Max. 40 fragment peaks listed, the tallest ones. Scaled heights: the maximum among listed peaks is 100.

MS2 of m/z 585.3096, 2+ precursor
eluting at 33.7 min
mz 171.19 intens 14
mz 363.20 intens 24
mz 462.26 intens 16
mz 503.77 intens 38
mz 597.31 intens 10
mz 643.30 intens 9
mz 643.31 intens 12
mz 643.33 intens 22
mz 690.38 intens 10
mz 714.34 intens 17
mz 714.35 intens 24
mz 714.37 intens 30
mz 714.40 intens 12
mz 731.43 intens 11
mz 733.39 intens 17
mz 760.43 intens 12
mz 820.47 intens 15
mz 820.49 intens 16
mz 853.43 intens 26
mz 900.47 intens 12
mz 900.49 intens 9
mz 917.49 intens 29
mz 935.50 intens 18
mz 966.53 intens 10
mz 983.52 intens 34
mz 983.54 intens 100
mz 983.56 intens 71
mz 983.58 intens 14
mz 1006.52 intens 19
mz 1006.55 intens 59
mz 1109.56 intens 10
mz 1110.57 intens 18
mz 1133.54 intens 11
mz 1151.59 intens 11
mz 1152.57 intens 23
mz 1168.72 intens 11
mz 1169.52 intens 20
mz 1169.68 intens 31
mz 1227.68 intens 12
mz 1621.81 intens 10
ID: GELRASFRAY
How sure: high, 90%
Mods: none | Share of listed intensity explained: 27% | Backbone bonds with an ion: 4 of 9 | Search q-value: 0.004 | Source protein: Telomerase Cajal body protein 1 (WRAP53, Q9BUR4) | Protein positions: 262-271 | Organism: Homo sapiens
Fragment matches:
b6-NH3+	597.31
y5+	643.33
y6+	714.35
y7-NH3+	853.43
b8-NH3+	900.47
b8+	917.49
y8-NH3+	966.53
y8+	983.54

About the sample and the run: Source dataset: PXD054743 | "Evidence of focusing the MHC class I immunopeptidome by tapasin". Sample from Homo sapiens. The study asks whether the peptide-editing chaperone tapasin focuses the MHC class I peptide repertoire toward high-affinity ligands. MHC class I peptides were eluted from 721.220 cells engineered to express tapasin and one of three closely related allomorphs: HLA-B*44:02 (tapasin dependent), HLA-B*44:05 (tapasin independent) or HLA-B*44:05 W147A (tapasin dependent). The peptides of each line were fractionated into pools and analysed by mass spectrometry. Take into account that no protease digestion was applied to these peptides. The instrument used was TripleTOF 5600.